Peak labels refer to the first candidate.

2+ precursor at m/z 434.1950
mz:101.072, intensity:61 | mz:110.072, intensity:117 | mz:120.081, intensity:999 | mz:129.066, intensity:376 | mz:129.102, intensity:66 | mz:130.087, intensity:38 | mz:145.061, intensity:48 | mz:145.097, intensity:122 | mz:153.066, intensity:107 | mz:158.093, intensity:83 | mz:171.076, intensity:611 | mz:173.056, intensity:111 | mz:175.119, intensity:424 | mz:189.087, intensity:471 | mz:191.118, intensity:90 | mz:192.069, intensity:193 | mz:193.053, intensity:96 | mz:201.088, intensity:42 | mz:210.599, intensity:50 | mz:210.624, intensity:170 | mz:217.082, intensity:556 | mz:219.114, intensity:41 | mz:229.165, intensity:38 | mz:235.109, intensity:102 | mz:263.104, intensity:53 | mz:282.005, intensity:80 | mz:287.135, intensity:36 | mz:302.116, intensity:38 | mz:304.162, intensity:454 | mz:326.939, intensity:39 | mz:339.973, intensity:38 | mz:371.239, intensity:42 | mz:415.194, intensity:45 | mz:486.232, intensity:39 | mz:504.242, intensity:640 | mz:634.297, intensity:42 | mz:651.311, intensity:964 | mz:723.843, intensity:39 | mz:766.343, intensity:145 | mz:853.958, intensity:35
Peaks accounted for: {"120.081": "Imm-F", "158.093": "y1-17", "175.119": "y1", "189.087": "a2", "191.118": "FA-28 internal", "201.088": "AE internal", "217.082": "b2", "219.114": "FA internal", "235.109": "DF-28 internal", "263.104": "DF internal", "287.135": "y2-17", "304.162": "y2", "415.194": "y3-18", "486.232": "y4-18", "504.242": "y4", "651.311": "y5", "766.343": "y6"}
Ranking: {"TDFAEER": 0.99}
Modifications: none
Molecular formula: C36H54N10O15
Monoisotopic mass: 866.3770 Da
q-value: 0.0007
Species: Bacillus subtilis
Order not fixed by the main ion series: A4-E5

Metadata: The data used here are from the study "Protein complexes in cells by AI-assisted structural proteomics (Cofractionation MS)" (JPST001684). The sample under study is from Bacillus subtilis subsp. subtilis str. 168. Experimental condition: strain: 168. Digestion was done with trypsin. MS used: Q Exactive.